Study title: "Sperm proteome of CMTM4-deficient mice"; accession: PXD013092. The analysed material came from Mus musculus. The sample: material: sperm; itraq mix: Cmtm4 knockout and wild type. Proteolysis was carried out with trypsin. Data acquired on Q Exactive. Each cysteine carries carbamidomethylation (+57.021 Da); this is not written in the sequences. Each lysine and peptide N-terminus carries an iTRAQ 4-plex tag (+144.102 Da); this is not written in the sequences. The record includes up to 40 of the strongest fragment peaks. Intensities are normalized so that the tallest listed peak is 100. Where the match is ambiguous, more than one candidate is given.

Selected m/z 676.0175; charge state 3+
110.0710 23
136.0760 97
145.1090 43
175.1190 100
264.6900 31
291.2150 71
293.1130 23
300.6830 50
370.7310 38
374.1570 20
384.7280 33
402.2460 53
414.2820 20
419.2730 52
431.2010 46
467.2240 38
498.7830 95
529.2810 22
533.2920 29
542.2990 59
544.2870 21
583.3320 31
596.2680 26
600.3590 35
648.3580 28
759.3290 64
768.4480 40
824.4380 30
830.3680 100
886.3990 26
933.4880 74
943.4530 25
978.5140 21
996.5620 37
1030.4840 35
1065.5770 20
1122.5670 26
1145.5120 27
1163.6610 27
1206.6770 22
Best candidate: ALRDPALDSLAYEYER [high]
Mods: only the fixed ones | Chemical formula: C87[13C]3H140N23[15N]O29 | Calculated monoisotopic mass: 2025.0289 Da | Share of listed intensity explained: 61% | Bond coverage: 10 of 15 | From protein: Tumor necrosis factor receptor type 1-associated DEATH domain protein (Tradd, Q3U0V2) | Taxon: Mus musculus | Stretches of unproven order: A1-D4, P5-A6, Y14-E15
Identified fragments: 175.1190 -> y1+ | 467.2240 -> y3+ | 596.2680 -> y4+ | 759.3290 -> y5+ | 830.3680 -> y6+ | 943.4530 -> y7+ | 1030.4840 -> y8+ | 1145.5120 -> y9+ | 600.3590 -> b4+ | 300.6830 -> b4++ | 768.4480 -> b6+ | 384.7280 -> b6++ | 996.5620 -> b8+ | 498.7830 -> b8++ | 542.2990 -> b9++ | 583.3320 -> b4-NH3+ | 1065.5770 -> b9-H2O+ | 533.2920 -> b9-H2O++ | 293.1130 -> int YE | 136.0760 -> imm(Y) | 145.1090 -> cleaved tag